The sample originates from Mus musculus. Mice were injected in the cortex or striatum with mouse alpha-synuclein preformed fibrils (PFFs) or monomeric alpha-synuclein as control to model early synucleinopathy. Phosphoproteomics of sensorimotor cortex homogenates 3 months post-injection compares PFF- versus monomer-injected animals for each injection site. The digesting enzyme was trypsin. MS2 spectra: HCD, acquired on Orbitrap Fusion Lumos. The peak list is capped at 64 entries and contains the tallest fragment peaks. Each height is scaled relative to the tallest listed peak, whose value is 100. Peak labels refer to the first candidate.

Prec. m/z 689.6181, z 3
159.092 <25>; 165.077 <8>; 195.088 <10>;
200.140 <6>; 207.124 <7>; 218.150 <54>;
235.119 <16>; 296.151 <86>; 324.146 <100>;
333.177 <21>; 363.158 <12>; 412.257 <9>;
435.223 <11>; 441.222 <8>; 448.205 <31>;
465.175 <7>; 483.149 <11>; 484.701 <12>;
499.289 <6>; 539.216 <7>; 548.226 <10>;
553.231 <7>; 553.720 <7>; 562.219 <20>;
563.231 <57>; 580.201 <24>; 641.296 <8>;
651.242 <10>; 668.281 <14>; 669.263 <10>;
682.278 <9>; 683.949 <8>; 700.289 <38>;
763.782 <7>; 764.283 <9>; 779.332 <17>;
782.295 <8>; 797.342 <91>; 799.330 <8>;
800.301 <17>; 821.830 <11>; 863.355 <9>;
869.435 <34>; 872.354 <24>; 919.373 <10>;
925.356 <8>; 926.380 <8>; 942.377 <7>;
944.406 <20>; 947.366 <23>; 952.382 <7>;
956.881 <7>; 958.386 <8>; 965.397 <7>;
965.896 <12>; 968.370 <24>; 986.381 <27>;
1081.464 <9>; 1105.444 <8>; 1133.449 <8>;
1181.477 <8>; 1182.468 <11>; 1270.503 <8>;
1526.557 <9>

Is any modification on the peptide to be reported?
Yes. Mods: carbamidomethylation on C7 and deamidation on N14.

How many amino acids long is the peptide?
A total of 18 residues.

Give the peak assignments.
y2 +AK at 218.15, y3 +D at 333.18, y4 +D at 448.21, y5 +N[+0.9840] at 563.23, y6 +H at 700.29, y7 +P at 797.34, y8 +F at 944.41, y9 +H at 1081.46, y15++ at 821.83, y15+++ at 548.23, y16++ +T at 872.35, y17++ +W at 965.40, b2 +HW at 324.15, b6 at 668.28, b9 +C[+57.0215]GT at 986.38, b10++ +H at 562.22, b11 +F at 1270.50, b16++ at 925.36, y2-H2O at 200.14, y6-H2O at 682.28, y7-H2O at 779.33, y16-H2O++ at 863.36, y17-NH3++ at 956.88, b9-H2O at 968.37, a2 at 296.15, a9 at 958.39, p-NH3+++ at 683.95, int PH-CO at 207.12, int PH at 235.12, int PHN[+0.9840]D at 465.18, int HN[+0.9840]DD at 483.15, int PHN[+0.9840]DD at 580.20, int PHN[+0.9840]DDA at 651.24, Imm-W at 159.09, y17++ 13C at 965.90

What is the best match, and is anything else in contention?
HWTGADC[+57.0215]GTHFPHN[+0.9840]DDAK (prob. 99%)